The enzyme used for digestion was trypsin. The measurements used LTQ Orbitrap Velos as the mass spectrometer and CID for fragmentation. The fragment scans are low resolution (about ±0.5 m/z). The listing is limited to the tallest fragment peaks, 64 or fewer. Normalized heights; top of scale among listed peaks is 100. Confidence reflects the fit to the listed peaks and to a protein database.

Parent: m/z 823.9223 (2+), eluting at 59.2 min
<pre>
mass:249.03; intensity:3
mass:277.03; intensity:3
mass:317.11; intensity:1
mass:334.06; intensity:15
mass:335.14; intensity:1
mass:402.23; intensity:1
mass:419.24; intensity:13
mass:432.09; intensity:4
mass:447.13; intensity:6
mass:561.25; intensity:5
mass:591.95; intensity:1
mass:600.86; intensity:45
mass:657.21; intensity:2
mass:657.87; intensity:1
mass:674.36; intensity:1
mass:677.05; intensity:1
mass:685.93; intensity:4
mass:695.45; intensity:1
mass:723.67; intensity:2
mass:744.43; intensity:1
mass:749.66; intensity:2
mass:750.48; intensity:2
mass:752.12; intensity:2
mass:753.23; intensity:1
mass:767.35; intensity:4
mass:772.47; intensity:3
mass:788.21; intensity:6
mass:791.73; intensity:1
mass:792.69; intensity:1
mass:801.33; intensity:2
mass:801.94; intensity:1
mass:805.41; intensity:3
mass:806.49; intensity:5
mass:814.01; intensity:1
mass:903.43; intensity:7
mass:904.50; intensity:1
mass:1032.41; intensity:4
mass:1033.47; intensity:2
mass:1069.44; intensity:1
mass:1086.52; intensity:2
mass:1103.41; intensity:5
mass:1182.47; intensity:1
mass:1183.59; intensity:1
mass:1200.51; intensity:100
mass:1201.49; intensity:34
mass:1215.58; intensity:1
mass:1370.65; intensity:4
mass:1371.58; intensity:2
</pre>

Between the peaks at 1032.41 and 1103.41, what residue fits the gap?
The match is alanine (A): gap 71.00, residue mass 71.04.

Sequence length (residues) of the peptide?
The peptide is 15 residues long.

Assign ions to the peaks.
432.09 -> y4 | 561.25 -> y5 +E | 788.21 -> y7 +NI | 903.43 -> y8 +D | 1032.41 -> y9 +E | 1103.41 -> y10 +A | 1200.51 -> y11 +P | 600.86 -> y11^2 | 1370.65 -> y13 +GL | 685.93 -> y13^2 | 767.35 -> y14^2 +Y | 277.03 -> b2 +LY | 334.06 -> b3 +G | 447.13 -> b4 +L | 249.03 -> a2 | 419.24 -> a4 | 904.50 -> y8 M+1 | 1033.47 -> y9 M+1 | 1201.49 -> y11 M+1 | 1371.58 -> y13 M+1

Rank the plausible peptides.
#1 LYGLPAEDNIEGSIR (0.99)

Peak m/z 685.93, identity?
m/z 685.93 is labelled y13^2, which refers to the last 13 residues (GLPAEDNIEGSIR), charge 2+.

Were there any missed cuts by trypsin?
No, none.